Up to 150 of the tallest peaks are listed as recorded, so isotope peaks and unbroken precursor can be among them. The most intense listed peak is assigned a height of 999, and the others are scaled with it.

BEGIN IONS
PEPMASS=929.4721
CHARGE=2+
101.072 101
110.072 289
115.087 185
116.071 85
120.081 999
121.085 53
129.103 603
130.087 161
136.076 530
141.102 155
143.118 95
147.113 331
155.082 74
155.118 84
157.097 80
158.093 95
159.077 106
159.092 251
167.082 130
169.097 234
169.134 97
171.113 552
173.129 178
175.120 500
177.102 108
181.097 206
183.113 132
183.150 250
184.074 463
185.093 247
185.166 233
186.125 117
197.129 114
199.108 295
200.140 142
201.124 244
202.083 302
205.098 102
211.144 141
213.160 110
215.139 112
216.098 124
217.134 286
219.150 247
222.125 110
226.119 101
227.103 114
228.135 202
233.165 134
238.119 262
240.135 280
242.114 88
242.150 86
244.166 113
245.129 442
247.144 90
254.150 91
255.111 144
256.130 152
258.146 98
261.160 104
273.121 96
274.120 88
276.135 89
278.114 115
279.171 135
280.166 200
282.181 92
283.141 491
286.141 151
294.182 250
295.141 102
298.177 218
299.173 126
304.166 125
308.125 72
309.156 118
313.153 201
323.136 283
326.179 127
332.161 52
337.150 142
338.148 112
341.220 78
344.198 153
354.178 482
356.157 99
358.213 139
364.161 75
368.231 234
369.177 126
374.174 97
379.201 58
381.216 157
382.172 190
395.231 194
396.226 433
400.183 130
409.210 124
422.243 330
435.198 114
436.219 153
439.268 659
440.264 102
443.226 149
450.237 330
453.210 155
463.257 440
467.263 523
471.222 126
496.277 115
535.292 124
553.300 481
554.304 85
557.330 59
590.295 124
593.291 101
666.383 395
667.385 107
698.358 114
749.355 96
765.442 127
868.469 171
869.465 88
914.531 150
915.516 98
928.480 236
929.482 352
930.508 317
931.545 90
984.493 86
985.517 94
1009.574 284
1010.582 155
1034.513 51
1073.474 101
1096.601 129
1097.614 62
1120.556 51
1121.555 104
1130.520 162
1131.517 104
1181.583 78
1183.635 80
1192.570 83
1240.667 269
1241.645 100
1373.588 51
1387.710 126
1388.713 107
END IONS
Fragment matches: {"147.113": "y1", "294.182": "y2", "395.231": "y3", "496.277": "y4", "553.300": "y5", "666.383": "y6", "1009.574": "y9", "1096.601": "y10", "1183.635": "y11", "1240.667": "y12", "199.108": "b2", "256.130": "b3", "313.153": "b4", "400.183": "b5", "471.222": "b6", "1192.570": "b13", "129.103": "y1-H2O", "130.087": "y1-NH3", "535.292": "y5-H2O", "181.097": "b2-H2O", "238.119": "b3-H2O", "295.141": "b4-H2O", "382.172": "b5-H2O", "453.210": "b6-H2O", "171.113": "a2", "228.135": "a3", "443.226": "a6", "184.074": "internal GGS-H2O", "202.083": "internal GGS", "216.098": "internal TGG", "273.121": "internal GGSA", "276.135": "internal AFG", "332.161": "internal SPF", "344.198": "internal PFV", "120.081": "imm. F", "121.085": "imm. F isotope", "554.304": "y5 isotope", "667.385": "y6 isotope", "1010.582": "y9 isotope", "1097.614": "y10 isotope"}
Peptide call: PTGGSAFGSSPFVLGTTFK
Match confidence: near certain
Elemental formula: C86H128N20O26 | Theoretical neutral mass: 1856.9309 Da | Mass error: -0.7 ppm | Share of listed intensity explained: 33% | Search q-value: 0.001 | Protein: Nucleoporin Nup159/Nup146 N-terminal domain-containing protein (NCU08604, Q7SDF8) | Residues: 646-664 | Organism: Neurospora crassa | Measured neutral mass: 1856.930 Da | Order taken from the database: P1-T2, P11-V13

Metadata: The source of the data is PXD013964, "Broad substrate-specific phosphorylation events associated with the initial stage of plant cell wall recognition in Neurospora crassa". Sample: Neurospora crassa. Conditions of this sample: strain: FGSC 2489; genotype: wild type; medium: Vogel's salts, pre-grown on 2% sucrose; treatment: cellobiose; dose: 0.5%; time: 2 minute. Digested with trypsin. The mass spectrometer used for acquisition was Q Exactive.